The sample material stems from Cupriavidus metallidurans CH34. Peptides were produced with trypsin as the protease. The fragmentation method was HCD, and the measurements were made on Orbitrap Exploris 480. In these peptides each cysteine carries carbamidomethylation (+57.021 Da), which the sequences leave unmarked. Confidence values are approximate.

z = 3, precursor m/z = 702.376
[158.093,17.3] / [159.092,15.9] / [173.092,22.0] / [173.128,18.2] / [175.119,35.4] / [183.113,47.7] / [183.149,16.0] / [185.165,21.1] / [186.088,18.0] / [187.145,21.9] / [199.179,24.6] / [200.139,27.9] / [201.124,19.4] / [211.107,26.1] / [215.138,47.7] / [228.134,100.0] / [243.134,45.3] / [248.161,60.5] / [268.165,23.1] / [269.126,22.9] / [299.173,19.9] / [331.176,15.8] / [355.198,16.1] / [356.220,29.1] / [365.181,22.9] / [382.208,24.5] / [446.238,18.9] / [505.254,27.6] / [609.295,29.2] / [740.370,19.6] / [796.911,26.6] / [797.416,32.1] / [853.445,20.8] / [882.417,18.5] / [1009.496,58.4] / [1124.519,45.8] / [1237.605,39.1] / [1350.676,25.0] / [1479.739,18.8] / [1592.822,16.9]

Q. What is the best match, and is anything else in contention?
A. LNATILEILN[Deamidated]DRDFVETK
Certainty: very strong

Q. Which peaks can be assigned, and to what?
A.
ion	m/z
NA-28 internal	158.09
AT internal	173.09
NA internal	186.09
TI-28 internal	187.15
a2	200.14
b2-17	211.11
TI internal	215.14
b2	228.13
LE internal	243.13
y2	248.16
b3	299.17
ILE internal	356.22
b4-18	382.21
y8(2+)	505.25
y12(2+)	740.37
y13(2+)	796.91
y13(2+)+i	797.42
y14(2+)	853.45
y8	1009.50
y9	1124.52
y10	1237.61
y11	1350.68
y12	1479.74
y13	1592.82

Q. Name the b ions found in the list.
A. b2 and b3.

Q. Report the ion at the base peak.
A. The peak at m/z 228.134 is the ion b2, which here means the first 2 residues (LN), charge 1+.

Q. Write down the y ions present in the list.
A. y2, y8, y9, y10, y11, y12, y13 and y14.

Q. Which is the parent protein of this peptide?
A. Extra-cytoplasmic solute receptor (bug, Q1LFD5), residues 286 to 303.